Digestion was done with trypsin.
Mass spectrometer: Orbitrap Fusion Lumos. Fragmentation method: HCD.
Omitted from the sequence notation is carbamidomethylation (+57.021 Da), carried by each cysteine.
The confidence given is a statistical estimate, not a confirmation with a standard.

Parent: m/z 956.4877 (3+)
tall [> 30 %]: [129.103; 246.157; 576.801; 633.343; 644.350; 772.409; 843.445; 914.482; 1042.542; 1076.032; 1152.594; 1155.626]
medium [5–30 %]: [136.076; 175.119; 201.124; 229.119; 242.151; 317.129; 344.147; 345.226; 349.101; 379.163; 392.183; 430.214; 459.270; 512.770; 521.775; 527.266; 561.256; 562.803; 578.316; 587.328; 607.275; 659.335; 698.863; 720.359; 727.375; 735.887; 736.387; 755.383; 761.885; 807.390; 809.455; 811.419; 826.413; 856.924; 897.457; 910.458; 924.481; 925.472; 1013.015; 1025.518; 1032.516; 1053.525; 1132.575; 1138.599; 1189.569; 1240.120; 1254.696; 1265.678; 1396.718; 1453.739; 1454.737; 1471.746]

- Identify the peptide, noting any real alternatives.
  AGVKPEQVDEVLMGCVIQAAQGQNVAR
Estimated probability: 99%
Competing matches: -

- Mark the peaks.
  175.119	y1
201.124	int EV-CO
229.119	int EV
242.151	int IQ
246.157	y2
317.129	int GCV
344.147	int VDE
345.226	y3
349.101	int MGC
430.214	int GCVI
459.270	y4
521.775	y10++
527.266	b10++
576.801	b11++
578.316	y11++
587.328	y5
633.343	b12++
644.350	y6
698.863	b13++
727.375	b14++
755.383	y7-NH3
772.409	y7
807.390	b15++
809.455	b8
826.413	y8-NH3
843.445	y8
856.924	b16++
897.457	y9-NH3
914.482	y9
924.481	b9
1013.015	b19++
1025.518	y10-NH3
1042.542	y10
1053.525	b10
1138.599	y11-NH3
1152.594	b11
1155.626	y11
1254.696	y12
1265.678	b12
1396.718	b13
1453.739	b14
1454.737	b14 M+1
1471.746	y14

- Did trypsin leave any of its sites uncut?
  It has none.

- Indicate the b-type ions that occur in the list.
  b8, b9, b10, b11, b12, b13, b14, b15, b16 and b19.

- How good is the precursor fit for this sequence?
  theoretical_mz=956.4883; error=-0.6 ppm.